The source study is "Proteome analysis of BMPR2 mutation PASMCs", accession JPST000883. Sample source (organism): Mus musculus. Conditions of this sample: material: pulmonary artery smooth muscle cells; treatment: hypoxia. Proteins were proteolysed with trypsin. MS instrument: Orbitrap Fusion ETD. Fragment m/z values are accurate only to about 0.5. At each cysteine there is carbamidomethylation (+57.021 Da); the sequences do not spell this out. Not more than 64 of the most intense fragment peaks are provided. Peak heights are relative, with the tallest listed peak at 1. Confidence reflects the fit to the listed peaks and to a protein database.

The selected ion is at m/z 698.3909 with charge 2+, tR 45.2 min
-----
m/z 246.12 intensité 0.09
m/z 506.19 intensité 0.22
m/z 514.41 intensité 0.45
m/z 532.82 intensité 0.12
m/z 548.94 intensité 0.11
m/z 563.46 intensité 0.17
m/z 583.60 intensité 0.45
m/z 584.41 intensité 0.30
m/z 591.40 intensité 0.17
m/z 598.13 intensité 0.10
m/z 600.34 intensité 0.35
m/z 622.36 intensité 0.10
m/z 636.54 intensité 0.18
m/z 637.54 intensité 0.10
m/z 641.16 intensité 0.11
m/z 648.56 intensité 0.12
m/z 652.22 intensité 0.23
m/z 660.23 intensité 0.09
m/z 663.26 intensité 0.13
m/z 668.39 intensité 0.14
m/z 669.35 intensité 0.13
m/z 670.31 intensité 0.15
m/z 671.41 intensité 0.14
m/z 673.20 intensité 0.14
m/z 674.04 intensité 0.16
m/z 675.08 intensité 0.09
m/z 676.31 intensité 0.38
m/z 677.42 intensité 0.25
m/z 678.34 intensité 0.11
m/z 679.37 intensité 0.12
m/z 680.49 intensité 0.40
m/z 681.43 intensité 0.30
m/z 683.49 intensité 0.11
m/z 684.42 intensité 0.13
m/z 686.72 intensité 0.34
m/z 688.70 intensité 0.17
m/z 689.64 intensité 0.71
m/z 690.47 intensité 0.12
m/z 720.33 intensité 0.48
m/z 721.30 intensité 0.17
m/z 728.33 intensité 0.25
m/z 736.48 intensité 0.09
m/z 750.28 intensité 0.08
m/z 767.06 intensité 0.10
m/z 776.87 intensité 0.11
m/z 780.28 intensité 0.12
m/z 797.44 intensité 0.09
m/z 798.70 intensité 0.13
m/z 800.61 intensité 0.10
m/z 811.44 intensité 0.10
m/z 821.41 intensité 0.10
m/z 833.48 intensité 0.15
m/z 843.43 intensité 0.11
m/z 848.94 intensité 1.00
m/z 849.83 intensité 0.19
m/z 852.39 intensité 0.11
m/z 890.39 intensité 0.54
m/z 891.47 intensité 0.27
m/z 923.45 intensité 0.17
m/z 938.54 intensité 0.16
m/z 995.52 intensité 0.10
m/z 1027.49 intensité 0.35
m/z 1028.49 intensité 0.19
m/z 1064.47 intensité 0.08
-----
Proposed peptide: VGLVHGLPYVADR
P(correct): 0.90
PTMs: none; Formula: C64H102N18O17; Calculated mass: 1394.7670 Da; Mass error: +0.2 ppm; Backbone bonds with an ion: 4 of 12; From protein: Ceramide glucosyltransferase (Ugcg, O88693); Order not shown by the fragments: V1-V4, P8-R13
Peak assignments: b(5) at 506.19, y(9)^2 at 514.41, b(7) at 676.31, prec-18^2 at 689.64, y(6) at 720.33, y(6)+i at 721.30, y(7) at 833.48, y(8) at 890.39, y(8)+i at 891.47, y(9) at 1027.49, y(9)+i at 1028.49